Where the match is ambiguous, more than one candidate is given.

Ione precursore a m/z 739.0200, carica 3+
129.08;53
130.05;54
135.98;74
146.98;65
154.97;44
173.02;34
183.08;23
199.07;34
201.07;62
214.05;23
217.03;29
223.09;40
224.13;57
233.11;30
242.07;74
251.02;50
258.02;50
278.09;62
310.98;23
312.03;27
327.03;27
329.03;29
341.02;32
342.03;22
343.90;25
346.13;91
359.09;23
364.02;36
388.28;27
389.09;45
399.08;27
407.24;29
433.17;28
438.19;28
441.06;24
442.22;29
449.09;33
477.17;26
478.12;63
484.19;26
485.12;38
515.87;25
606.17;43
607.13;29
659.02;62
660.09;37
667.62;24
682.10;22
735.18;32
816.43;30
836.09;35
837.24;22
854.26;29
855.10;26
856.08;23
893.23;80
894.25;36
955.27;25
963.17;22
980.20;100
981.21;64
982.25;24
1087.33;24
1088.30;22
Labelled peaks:
* 146.98 = y1
* 278.09 = y2
* 478.12 = y4
* 606.17 = y5
* 735.18 = y6
* 893.23 = y8
* 980.20 = y9
* 667.62 = y13^2
* 251.02 = b2
* 364.02 = b3
* 477.17 = b4
* 441.06 = b8^2
* 135.98 = imm(Y)
* 894.25 = y8 M+1
* 981.21 = y9 M+1
Peptide candidates:
- YSILSESTPGSLSGTEQAEMK, probability 0.99
Modified residues: none
Chemical formula: C93H151N23O37S
Calculated mass: 2214.0362 Da
Mass error: +0.9 ppm
Matched intensity: 32%
Bond coverage: 11 of 20
Taxon: Homo sapiens
Order taken from the database: Y1-S2, S5-T8, P9-L12, G14-T15, A18-E19

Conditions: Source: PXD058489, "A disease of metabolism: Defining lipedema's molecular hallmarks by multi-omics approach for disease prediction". The sample was obtained from Homo sapiens. Sample details: run type: fraction series; material: subcutaneous adipose tissue; fraction: gel slice 1. Protease used: trypsin. Acquired on Orbitrap Fusion Lumos. MS2 resolution: low (0.5 m/z tolerance).